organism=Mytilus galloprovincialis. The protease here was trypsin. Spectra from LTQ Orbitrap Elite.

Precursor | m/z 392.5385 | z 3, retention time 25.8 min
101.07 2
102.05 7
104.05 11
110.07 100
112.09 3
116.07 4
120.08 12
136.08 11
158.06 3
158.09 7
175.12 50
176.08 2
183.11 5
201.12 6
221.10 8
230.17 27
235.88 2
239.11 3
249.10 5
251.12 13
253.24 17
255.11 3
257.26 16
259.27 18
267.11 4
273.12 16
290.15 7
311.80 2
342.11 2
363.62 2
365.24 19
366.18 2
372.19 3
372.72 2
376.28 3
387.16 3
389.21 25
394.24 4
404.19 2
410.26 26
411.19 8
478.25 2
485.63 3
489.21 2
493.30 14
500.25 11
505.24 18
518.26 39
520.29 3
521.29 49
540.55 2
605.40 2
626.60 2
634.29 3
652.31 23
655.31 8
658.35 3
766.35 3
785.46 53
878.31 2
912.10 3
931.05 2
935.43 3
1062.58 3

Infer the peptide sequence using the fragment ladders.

Given a precursor m/z of 392.5385 and a charge of 3+, the neutral mass equals 1174.594 Da.

y series (read from the C-terminus; start 19.018, water plus a proton):
y1 175.12: +156.10 = R
y2 290.15: +115.03 = D
y3 389.21: +99.06 = V
y4 518.26: +129.05 = E
y5 655.31: +137.05 = H
The whole peptide (MH+) lies 520.29 above the last y ion, matching a mass that would fit Q + Y, after taking off the terminal +229.16

b series, read from the N-terminus, beginning at a proton (1.007):
b2 521.29: +520.28 = a mass that would fit Q + Y, after taking off the terminal +229.16
b3 658.35: +137.06 = H

Result: [520.28]HEVDR, incomplete where a mass is shown.

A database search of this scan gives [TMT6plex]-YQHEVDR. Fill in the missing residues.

- [TMT6plex]-YQ: calculated 520.285, observed 520.28
Whole peptide: calculated 1174.593 Da, measured 1174.594.

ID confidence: 99%
Fragment matches: 101.07 = immonium Q | 102.05 = immonium E | 110.07 = immonium H | 112.09 = immonium R-NH3 | 136.08 = immonium Y | 158.09 = y1-NH3 | 175.12 = y1 | 230.17 = tag ion | 239.11 = int(HE-CO) | 249.10 = int(HE-H2O) | 251.12 = y4-NH3 2+ | 267.11 = int(HE) | 273.12 = y2-NH3 | 290.15 = y2 | 365.24 = a1 | 366.18 = int(HEV) | 372.19 = y3-NH3 | 389.21 = y3 | 493.30 = a2 | 500.25 = y4-H2O | 518.26 = y4 | 521.29 = b2 | 655.31 = y5 | 658.35 = b3 | 766.35 = y6-NH3